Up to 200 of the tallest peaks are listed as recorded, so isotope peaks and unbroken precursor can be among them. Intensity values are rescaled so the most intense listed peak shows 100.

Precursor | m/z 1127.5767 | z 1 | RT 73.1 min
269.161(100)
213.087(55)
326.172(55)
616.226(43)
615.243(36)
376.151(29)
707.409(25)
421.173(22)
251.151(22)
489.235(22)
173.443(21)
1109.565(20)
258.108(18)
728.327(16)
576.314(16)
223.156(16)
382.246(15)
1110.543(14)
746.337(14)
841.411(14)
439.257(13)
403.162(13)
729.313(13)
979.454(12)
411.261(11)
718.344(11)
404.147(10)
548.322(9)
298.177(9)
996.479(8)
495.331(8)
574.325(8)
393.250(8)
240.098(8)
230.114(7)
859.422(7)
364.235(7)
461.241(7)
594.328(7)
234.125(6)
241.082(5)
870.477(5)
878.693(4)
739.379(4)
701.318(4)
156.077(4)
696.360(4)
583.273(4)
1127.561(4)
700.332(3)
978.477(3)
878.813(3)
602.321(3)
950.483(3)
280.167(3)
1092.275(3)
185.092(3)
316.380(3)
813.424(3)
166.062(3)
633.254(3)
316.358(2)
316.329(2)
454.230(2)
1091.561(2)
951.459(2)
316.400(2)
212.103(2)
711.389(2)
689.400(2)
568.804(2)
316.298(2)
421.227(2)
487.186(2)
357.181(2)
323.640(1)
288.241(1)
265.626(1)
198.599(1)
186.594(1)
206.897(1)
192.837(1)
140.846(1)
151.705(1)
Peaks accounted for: [(185.09, "int PD-CO"), (213.09, "int PD"), (230.11, "a2"), (251.15, "y2-H2O"), (258.11, "b2"), (269.16, "y2"), (326.17, "int PDL"), (364.24, "y3-H2O"), (376.15, "int YPD"), (382.25, "y3"), (421.17, "b3"), (439.26, "int PDLI"), (489.24, "int YPDL"), (495.33, "y4"), (576.31, "int PDLIH"), (615.24, "b5-H2O"), (616.23, "b5-NH3"), (633.25, "b5"), (689.40, "y6-H2O"), (707.41, "y6"), (718.34, "a6"), (728.33, "b6-H2O"), (729.31, "b6-NH3"), (746.34, "b6"), (841.41, "b7-H2O"), (859.42, "b7"), (870.48, "y7"), (978.48, "b8-H2O"), (979.45, "b8-NH3"), (996.48, "b8"), (1109.57, "p-H2O"), (1110.54, "p-NH3")]
Putative peptide: QEYPDLIHI - high, 99%
Bonds covered: 6 of 8
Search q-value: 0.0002

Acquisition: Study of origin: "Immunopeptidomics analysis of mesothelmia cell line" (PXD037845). This one is from Homo sapiens. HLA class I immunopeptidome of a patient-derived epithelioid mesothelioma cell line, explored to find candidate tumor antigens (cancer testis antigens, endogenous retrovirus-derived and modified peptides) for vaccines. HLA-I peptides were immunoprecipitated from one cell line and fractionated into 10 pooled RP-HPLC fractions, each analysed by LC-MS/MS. Protease treatment was omitted before the peptides were measured. Measurements were performed with Orbitrap Fusion as the instrument.